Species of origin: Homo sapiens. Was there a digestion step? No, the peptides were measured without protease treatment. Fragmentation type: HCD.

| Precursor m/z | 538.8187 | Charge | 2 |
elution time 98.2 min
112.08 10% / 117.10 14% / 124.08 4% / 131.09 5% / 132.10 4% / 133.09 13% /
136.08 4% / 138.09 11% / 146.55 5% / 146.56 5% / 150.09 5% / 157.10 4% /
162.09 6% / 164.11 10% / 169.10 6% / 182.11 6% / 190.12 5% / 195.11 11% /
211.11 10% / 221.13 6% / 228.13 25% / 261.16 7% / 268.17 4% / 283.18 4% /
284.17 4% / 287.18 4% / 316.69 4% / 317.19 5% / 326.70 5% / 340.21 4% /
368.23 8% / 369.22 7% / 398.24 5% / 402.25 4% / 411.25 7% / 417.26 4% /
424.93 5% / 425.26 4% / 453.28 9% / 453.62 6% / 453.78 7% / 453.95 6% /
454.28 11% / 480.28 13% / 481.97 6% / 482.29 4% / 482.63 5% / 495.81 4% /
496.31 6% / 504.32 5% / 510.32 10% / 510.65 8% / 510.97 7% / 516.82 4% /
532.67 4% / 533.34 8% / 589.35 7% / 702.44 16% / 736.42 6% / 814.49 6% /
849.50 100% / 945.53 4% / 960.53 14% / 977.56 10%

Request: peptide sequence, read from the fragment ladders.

Precursor record: m/z 538.8187 | charge 2+ | neutral mass 1075.623 Da.

Here is the y series, read from the C-terminus and starting from water plus a proton (19.018):
y1 132.10: +113.08 = L/I
y ion 589.35: +457.25 = an open gap
y ion 702.44: +113.09 = L/I
y ion 849.50: +147.06 = F
y ion 977.56: +128.06 = Q
From the final y ion to the full peptide (MH+): 99.07 = V

Beginning at a proton (1.007), read the b ions from the N-terminus:
b2 228.13: +227.12 = a gap consistent with A + R, or L/I + N, or Q + V
b ion 814.49: +586.36 = an open gap
b ion 945.53: +131.04 = M
Difference between MH+ less water and the last b ion: 113.09 = L/I

Across the two ladders, b 814.49 to the complement of y 589.35: 326.20 = an open gap

The steps fix VQFL<gap 326.20>ML, where a mass stands for residues that they leave open. Any L could be I.

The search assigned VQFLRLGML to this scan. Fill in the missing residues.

The gap of 326.20 is RLG, calculated 326.207.
Whole peptide: calculated 1075.621 Da, measured 1075.623.

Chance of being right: 0.99
Peaks accounted for: 132.10 is y1; 589.35 is y5; 702.44 is y6; 849.50 is y7; 425.26 is y7^2; 977.56 is y8; 228.13 is b2; 814.49 is b7; 945.53 is b8; 960.53 is y8-NH3; 211.11 is b2-NH3; 417.26 is FLR internal